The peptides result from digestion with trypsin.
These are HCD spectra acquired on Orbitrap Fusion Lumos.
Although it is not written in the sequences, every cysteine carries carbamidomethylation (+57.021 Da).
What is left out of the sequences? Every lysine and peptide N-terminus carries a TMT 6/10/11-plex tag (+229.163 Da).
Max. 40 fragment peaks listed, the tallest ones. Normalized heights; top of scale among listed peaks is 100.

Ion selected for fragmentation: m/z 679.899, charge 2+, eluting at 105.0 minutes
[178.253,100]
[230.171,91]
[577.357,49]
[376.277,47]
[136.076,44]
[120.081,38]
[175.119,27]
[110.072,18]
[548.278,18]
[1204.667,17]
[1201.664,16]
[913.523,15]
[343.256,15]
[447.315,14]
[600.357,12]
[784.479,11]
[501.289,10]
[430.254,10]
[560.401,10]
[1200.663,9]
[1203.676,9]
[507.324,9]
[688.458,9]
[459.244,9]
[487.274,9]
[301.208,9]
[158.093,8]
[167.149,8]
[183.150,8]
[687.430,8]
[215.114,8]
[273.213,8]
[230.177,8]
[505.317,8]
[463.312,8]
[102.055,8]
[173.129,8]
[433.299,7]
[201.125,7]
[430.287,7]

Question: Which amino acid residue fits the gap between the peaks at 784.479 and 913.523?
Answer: The gap amounts to 129.044; the matching residue is glutamate (E) at residue mass 129.043.

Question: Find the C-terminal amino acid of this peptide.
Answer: Arginine, R.

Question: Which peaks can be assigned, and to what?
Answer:
175.12 y1+
301.21 b1+
430.25 b2+
487.27 b3+
600.36 b4+
784.48 b6+
913.52 b7+
158.09 y1-NH3+
215.11 y2-NH3+
273.21 a1+
102.06 imm E
230.17 tag ion

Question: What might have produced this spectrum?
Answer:
* AEGILAELTGR (prob. 0.99)

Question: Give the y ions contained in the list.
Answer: y1.

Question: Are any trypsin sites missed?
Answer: Zero.

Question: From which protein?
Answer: uroporphyrinogen-III C-methyltransferase (Dhaf_0701, B8FVX9), residues 367 to 377.